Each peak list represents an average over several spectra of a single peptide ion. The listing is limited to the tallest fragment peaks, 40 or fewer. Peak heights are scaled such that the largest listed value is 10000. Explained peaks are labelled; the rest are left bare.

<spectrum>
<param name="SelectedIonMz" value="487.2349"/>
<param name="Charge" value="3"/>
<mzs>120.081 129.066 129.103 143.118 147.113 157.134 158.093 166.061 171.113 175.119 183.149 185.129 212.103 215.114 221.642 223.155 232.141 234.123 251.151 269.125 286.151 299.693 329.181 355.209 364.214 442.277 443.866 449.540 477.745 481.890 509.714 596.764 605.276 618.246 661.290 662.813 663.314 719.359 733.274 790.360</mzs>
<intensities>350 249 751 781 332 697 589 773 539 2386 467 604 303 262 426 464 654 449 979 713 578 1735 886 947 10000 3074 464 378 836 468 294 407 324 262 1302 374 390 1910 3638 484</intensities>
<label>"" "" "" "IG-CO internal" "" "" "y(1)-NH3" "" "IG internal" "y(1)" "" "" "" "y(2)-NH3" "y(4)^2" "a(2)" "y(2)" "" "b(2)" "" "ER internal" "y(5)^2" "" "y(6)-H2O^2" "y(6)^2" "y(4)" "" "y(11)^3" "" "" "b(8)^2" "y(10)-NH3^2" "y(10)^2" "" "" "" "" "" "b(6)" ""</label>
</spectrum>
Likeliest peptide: IHSEEDERPIGR with a sodium ion in place of a proton (+21.982 Da); the site is not settled (99%)
Protein: DNA-directed RNA polymerase subunit alpha (rpoA, P0A7Z4)

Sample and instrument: Species sampled: Escherichia coli. The spectra were recorded with HCD fragmentation.